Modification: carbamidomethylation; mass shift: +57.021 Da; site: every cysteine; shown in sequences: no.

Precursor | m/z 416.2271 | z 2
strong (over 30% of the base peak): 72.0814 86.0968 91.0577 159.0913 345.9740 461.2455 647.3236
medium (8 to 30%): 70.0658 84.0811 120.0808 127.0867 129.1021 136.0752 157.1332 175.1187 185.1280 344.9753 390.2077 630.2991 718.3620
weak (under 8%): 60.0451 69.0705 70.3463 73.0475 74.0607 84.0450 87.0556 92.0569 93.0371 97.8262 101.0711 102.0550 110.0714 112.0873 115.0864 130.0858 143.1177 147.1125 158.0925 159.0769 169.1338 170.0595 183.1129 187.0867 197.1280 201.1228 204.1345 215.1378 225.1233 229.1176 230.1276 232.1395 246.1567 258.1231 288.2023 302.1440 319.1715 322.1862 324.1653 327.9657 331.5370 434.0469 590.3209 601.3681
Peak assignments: 175.1187 y1 +R, 232.1395 y2 +G, 319.1715 y3 +S, 390.2077 y4 +A, 461.2455 y5 +A, 647.3236 y6 +W, 324.1653 y6++, 718.3620 y7 +A, 185.1280 b2 +IA, 158.0925 y1-NH3, 302.1440 y3-NH3, 630.2991 y6-NH3, 157.1332 a2, 159.0769 AS internal, 230.1276 AW-CO internal, 258.1231 AW internal, 60.0451 Imm-S, 86.0968 Imm-L/I, 112.0873 Imm-R-NH3, 159.0913 Imm-W
Leading candidate: IAWAASGR
Confidence: 99%
PTMs: none | Molecular formula: C37H58N12O10 | Error: -0.3 ppm | Intensity explained: 55% | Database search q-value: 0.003 | Measured neutral mass: 830.440 Da

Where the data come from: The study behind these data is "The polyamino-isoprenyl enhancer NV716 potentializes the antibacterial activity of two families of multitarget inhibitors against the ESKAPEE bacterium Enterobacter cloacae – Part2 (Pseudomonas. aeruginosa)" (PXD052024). The sample derives from Pseudomonas aeruginosa BWHPSA046. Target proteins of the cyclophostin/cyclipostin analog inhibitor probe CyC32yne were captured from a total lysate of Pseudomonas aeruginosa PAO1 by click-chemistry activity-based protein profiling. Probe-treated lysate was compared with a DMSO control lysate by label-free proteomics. Sample details: strain: PAO1; material: total cell lysate; extract: streptavidin enrichment of desthiobiotin-clicked proteins. Digestion: trypsin. The experiment used Q Exactive Plus as its mass spectrometer. The software merged each recognised isotope cluster into one peak at charge 1.